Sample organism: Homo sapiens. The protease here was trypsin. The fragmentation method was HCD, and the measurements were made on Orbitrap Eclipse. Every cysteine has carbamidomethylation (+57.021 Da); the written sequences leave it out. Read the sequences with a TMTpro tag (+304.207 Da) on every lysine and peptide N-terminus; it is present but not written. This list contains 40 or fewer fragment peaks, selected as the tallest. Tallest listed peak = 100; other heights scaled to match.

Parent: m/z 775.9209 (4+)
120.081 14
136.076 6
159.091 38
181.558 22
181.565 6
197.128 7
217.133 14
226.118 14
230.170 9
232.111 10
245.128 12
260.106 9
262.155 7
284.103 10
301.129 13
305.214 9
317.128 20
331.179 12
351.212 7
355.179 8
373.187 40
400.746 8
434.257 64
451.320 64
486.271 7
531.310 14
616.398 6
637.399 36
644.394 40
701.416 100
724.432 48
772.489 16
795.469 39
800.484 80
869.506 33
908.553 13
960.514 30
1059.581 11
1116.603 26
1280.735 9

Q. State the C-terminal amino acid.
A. It is lysine (K).

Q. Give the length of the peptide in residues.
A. The peptide has 22 residues.

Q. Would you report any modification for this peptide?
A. No, none to report.

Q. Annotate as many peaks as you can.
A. 451.320 is y1 | 637.399 is y2 | 724.432 is y3 | 795.469 is y4 | 908.553 is y5 | 1280.735 is y8 | 434.257 is b1 | 531.310 is b2 | 644.394 is b3 | 701.416 is b4 | 800.484 is b5 | 960.514 is b6 | 1059.581 is b7 | 1116.603 is b8 | 616.398 is a3 | 772.489 is a5 | 217.133 is internal PF-CO | 232.111 is internal VC-CO | 245.128 is internal PF | 260.106 is internal VC | 301.129 is internal WN | 317.128 is internal GVC | 373.187 is internal PFQ | 486.271 is internal PFQI | 120.081 is imm(F) | 136.076 is imm(Y) | 159.091 is imm(W) | 305.214 is whole tag

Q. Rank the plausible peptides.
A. EPLGVCVGIGAWNYPFQIASWK
ID confidence: confident
Alternative assignments: none found

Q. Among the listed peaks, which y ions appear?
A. y1, y2, y3, y4, y5 and y8.

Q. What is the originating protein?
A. 4-trimethylaminobutyraldehyde dehydrogenase (ALDH9A1, P49189), residues 145 to 166.

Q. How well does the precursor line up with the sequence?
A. m/z calculated: 775.9198. Resulting error: +1.4 ppm.